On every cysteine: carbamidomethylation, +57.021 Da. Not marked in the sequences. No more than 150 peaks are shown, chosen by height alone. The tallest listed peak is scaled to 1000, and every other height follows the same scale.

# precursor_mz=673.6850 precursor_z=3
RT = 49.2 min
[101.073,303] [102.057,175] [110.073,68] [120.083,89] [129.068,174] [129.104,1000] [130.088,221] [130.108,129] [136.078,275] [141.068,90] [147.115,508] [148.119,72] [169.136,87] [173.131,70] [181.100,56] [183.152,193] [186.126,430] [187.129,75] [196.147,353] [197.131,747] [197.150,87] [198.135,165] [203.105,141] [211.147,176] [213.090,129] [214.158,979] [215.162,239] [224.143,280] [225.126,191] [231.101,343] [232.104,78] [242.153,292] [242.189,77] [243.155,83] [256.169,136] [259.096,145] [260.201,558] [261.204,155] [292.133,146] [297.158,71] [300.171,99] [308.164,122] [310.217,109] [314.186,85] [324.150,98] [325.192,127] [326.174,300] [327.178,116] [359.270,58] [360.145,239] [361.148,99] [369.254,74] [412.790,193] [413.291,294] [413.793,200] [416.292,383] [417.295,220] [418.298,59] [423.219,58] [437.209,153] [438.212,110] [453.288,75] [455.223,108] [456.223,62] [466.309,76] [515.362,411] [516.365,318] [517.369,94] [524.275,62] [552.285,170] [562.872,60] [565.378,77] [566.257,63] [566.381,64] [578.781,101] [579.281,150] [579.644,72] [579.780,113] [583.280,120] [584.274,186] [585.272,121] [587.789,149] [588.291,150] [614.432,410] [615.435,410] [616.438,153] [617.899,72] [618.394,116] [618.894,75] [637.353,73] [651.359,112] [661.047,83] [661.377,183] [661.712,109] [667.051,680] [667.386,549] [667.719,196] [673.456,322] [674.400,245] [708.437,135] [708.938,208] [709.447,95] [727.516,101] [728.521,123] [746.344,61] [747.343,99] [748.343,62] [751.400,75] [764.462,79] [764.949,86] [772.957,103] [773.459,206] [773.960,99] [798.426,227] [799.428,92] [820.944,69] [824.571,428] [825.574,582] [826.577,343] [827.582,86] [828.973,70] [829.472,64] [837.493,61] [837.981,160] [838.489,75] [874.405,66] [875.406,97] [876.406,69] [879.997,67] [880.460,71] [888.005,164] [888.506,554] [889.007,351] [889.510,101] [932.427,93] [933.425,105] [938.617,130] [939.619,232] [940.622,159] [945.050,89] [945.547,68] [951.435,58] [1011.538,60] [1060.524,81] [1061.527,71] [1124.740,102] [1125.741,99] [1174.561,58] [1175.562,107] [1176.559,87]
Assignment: HWVTLNEQNVFVGQGYK
ID confidence: highly likely, 90%
Not ruled out: none found
Precursor error: +15.9 ppm
Matched intensity: 15%
Order not fixed by the main ion series: H1-W2, T4-L5, E7-Q8, N9-V10, G13-Y16
Interpreted peaks: Q immonium = 101.073; E immonium = 102.057; H immonium = 110.073; F immonium = 120.083; y1-18 = 129.104; y1-17 = 130.088; y1-18 iso1 = 130.108; Y immonium = 136.078; y1 = 147.115; y1 iso1 = 148.119; b3-18^2 = 203.105; b2 = 324.150; b3 = 423.219; y5 = 552.285; b5 = 637.353; y6 = 651.359; b6 = 751.400; y7 = 798.426; y7 iso1 = 799.428; y9 = 1011.538
Probably co-isolated: QLTEEYQGKNPLVVGVLK (3+), giving b2 = 242.153; y2 = 260.201; y3 = 359.270; y4 = 416.292; y5 = 515.362; y6 = 614.432; y7 = 727.516; y8 = 824.571; y9 = 938.617

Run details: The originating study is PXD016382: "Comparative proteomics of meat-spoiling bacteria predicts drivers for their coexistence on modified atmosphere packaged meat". Conditions of this sample: material: bacterial cells; medium: meat simulation medium; time: exponential growth phase. Protease: trypsin. The peptide ions were fragmented by HCD; the mass spectrometer was Q Exactive HF-X.